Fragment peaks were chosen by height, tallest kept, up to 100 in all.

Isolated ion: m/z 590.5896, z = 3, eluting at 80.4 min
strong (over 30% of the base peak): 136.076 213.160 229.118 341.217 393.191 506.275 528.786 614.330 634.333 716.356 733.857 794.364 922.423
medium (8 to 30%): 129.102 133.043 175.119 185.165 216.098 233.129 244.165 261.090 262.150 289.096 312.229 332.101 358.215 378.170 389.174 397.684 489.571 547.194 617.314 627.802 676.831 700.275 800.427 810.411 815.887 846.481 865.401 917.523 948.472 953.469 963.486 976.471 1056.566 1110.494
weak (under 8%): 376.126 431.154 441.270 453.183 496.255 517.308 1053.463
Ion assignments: 175.119 is y1+ | 262.150 is y2+ | 393.191 is y3+ | 506.275 is y4+ | 634.333 is y5+ | 794.364 is y6+ | 397.684 is y6++ | 865.401 is y7+ | 922.423 is y8+ | 1053.463 is y9+ | 1110.494 is y10+ | 216.098 is b2+ | 376.126 is b3+ | 547.194 is b5+ | 389.174 is y6-NH3++ | 700.275 is b7-NH3+ | 289.096 is GAC(cam) internal | 332.101 is C(cam)NG internal | 133.043 is immonium C(cam)
Top hit: SQC(cam)NGLGMGAC(cam)QIMSR
Assignment confidence: 99%
Runners-up: none in contention
Theoretical neutral mass: 1768.7477 Da
Mass error: -0.4 ppm
Bond coverage: 13 of 15
Precursor neutral mass: 1768.747 Da
Order taken from the database: S1-Q2, N4-G5

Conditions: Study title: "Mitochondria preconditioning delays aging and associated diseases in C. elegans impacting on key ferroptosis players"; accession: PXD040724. Sample origin: Caenorhabditis elegans. Recorded for this sample: material: whole worms; extract: tryptic digest of worm lysate. The digestion used trypsin. Instrument used: Q Exactive.